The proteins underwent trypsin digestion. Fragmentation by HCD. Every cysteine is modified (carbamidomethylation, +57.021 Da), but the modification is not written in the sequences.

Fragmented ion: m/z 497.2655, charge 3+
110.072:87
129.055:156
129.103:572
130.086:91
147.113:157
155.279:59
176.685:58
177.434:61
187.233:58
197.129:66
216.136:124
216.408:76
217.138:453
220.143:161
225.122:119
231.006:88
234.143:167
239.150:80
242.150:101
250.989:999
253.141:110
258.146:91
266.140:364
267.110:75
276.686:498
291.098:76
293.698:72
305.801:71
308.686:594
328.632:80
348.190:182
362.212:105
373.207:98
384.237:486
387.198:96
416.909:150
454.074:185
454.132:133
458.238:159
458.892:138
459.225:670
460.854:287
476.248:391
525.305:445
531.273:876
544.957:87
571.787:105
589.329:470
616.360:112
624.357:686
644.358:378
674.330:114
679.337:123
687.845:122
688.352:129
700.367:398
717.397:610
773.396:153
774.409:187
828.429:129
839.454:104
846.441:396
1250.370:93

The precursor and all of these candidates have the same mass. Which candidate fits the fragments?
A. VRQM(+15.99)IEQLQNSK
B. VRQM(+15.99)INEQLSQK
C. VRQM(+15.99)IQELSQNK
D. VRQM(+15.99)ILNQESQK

Answer: A (VRQM(+15.99)IEQLQNSK). In terms of matched b and y ions, the counts are 13 for A, 6 for B, 8 for C and 6 for D.

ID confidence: 0.99
Ion assignments: 129.103 = y1-18; 130.086 = y1-17; 147.113 = y1; 216.136 = y2-18; 234.143 = y2; 239.150 = b2-17; 242.150 = internal QL; 266.140 = b4^2+; 348.190 = y3; 384.237 = b3; 387.198 = b6^2+; 458.238 = y4-18; 459.225 = y4-17; 476.248 = y4; 531.273 = b4; 589.329 = y5; 616.360 = a5; 644.358 = b5; 700.367 = y6-17; 717.397 = y6; 773.396 = b6; 828.429 = y7-18; 846.441 = y7